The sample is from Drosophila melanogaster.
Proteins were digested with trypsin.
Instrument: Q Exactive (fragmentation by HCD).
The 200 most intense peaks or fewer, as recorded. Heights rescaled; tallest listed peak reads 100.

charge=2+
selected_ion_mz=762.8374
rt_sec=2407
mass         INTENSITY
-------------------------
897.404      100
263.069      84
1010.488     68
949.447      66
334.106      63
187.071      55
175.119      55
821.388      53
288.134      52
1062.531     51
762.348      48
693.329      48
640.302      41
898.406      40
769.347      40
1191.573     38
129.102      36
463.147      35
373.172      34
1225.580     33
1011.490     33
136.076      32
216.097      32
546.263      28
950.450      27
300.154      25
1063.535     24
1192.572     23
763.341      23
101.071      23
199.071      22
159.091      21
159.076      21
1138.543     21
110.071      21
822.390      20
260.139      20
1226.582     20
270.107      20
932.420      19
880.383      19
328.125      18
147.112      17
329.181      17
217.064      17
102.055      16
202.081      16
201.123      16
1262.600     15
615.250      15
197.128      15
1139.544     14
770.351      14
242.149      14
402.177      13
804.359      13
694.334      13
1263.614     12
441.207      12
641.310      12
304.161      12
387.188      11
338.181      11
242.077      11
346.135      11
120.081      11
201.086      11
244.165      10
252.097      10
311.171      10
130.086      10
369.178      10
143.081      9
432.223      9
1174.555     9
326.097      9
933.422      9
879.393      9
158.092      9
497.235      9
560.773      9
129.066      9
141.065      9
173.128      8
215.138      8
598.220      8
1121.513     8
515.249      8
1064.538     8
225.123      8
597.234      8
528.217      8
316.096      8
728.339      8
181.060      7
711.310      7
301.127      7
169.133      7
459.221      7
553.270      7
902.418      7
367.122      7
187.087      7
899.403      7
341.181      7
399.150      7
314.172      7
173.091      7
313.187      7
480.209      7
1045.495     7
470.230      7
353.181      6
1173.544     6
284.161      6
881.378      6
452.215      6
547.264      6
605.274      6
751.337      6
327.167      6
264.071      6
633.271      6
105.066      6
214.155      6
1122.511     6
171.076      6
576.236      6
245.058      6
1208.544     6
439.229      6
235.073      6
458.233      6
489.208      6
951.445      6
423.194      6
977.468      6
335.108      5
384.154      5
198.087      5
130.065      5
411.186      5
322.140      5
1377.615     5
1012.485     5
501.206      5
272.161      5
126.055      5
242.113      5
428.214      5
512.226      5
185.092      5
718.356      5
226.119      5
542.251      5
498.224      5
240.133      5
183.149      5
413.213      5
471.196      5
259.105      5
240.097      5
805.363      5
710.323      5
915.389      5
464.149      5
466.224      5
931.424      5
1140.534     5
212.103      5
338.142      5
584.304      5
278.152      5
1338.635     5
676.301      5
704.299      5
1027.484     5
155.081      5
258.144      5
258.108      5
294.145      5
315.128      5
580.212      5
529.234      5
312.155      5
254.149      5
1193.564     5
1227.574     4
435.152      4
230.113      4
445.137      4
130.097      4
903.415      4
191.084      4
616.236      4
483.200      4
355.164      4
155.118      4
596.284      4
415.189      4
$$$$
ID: M[+15.9949]DAELQQFNQER (confident, 99%)
PTMs: oxidation on M1
Calculated monoisotopic mass: 1523.6675 Da
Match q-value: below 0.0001
Source protein: Serine/threonine-protein kinase Tao (Tao, Q0KHQ5)
Residues: 960-971
Measured neutral mass: 1523.660 Da
Assigned peaks:
y1: 175.119
y2: 304.161
y3: 432.223
y4: 546.263
y5: 693.329
y6: 821.388
y7: 949.447
y8: 1062.531
y9: 1191.573
y9^2: 596.284
y10: 1262.600
b2: 263.069
b3: 334.106
b4: 463.147
b5: 576.236
y1-NH3: 158.092
y3-NH3: 415.189
y4-NH3: 529.234
y5-NH3: 676.301
y6-NH3: 804.359
y7-NH3: 932.420
y7-H2O^2: 466.224
y8-NH3: 1045.495
y9-NH3: 1174.555
b2-CH4SO: 199.071
b2-H2O: 245.058
b3-CH4SO: 270.107
b3-H2O: 316.096
b4-CH4SO: 399.150
b4-H2O: 445.137
a2: 235.073
a4: 435.152
AEL internal: 314.172
imm Q: 101.071
imm E: 102.055
imm F: 120.081
b2 13C: 264.071
b3 13C: 335.108
b4 13C: 464.149
y4 13C: 547.264
y5 13C: 694.334
y6-NH3 13C: 805.363
y6 13C: 822.390
y7-NH3 13C: 933.422
y7 13C: 950.450
y8 13C: 1063.535
y8 13C2: 1064.538
y9 13C: 1192.572
y10 13C: 1263.614